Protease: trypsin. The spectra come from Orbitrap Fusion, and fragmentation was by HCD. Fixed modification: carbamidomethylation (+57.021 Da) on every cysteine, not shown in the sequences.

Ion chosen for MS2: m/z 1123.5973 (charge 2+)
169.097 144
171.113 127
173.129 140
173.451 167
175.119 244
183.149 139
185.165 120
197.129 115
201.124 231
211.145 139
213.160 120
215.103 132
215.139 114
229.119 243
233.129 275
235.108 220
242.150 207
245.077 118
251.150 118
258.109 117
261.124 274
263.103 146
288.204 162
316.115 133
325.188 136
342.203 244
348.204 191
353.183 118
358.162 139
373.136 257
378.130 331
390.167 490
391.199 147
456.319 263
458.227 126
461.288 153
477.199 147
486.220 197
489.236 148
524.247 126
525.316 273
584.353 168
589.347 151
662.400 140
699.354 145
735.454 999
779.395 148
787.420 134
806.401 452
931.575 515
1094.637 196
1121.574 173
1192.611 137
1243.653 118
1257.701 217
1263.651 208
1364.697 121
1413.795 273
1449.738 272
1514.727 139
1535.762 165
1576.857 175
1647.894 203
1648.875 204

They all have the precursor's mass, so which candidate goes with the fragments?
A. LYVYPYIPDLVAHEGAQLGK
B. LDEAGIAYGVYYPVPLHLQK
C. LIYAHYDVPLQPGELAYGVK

Select B (LDEAGIAYGVYYPVPLHLQK).

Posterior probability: 99%
Matched peaks: y(4) (525.316); y(6) (735.454); y(8) (931.575); y(9) (1094.637); y(10) (1257.701); y(12) (1413.795); y(13) (1576.857); y(14) (1647.894); b(2) (229.119); b(3) (358.162); b(5) (486.220); a(2) (201.124); a(5) (458.227); int AGI (242.150); int EAG (258.109); int DEA (316.115); int PLH (348.204); int DEAG (373.136); int AYGV (391.199); int PLHL (461.288); int PLHLQ (589.347)